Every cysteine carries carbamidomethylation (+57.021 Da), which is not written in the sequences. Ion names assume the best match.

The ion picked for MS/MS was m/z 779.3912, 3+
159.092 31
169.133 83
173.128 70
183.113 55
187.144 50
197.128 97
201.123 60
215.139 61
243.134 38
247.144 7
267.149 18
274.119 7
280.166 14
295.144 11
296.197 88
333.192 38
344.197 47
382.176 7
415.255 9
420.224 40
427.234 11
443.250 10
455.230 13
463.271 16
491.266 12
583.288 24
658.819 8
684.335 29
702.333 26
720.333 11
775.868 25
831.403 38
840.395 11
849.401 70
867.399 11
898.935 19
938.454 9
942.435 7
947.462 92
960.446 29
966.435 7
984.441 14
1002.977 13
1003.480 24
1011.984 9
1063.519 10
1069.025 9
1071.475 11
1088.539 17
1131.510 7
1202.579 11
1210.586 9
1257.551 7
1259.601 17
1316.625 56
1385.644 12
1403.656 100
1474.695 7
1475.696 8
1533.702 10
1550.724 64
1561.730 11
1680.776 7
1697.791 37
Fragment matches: 333.192 -> y2, 420.224 -> y3, 583.288 -> y4, 684.335 -> y5, 831.403 -> y6, 960.446 -> y7, 1088.539 -> y8, 1202.579 -> y9, 1259.601 -> y10, 1316.625 -> y11, 658.819 -> y11++, 1403.656 -> y12, 702.333 -> y12++, 1550.724 -> y13, 775.868 -> y13++, 1697.791 -> y14, 849.401 -> y14++, 898.935 -> y15++, 947.462 -> y16++, 1011.984 -> y17++, 201.123 -> b2, 443.250 -> b4, 942.435 -> y7-H2O, 1385.644 -> y12-H2O, 1533.702 -> y13-NH3, 1680.776 -> y14-NH3, 840.395 -> y14-H2O++, 938.454 -> y16-H2O++, 1002.977 -> y17-H2O++, 183.113 -> b2-H2O, 296.197 -> b3-H2O, 173.128 -> a2, 415.255 -> a4, 169.133 -> internal PV-CO, 187.144 -> internal TL-CO, 197.128 -> internal PV, 215.139 -> internal TL, 243.134 -> internal LE, 247.144 -> internal VF, 267.149 -> internal FF-CO, 274.119 -> internal SW, 295.144 -> internal FF, 344.197 -> internal PVF, 382.176 -> internal FFS, 491.266 -> internal PVFF, 159.092 -> imm. W, 1003.480 -> y17-H2O++ iso1
Rank 1: VTLEPVFFSGGNKEFTYSWK [high]
Modified residues: none | Chemical formula: C112H158N24O31 | Error: -0.3 ppm | Share of listed intensity explained: 90% | Backbone bonds with an ion: 17 of 19 | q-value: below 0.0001 | From protein: PKD domain containing protein (Fjoh_0603, A5FMD3) | Protein positions: 346-365

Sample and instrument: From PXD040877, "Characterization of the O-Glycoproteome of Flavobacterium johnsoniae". Sample organism: Flavobacterium johnsoniae UW101. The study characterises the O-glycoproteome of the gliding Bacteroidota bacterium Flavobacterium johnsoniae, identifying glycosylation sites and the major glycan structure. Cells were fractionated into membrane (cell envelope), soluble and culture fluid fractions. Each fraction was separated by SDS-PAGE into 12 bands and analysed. Sample conditions: strain: UW101; extract: SDS-PAGE gel bands, trypsin digest. Enzyme: trypsin. Analysis was carried out on Orbitrap Fusion Lumos.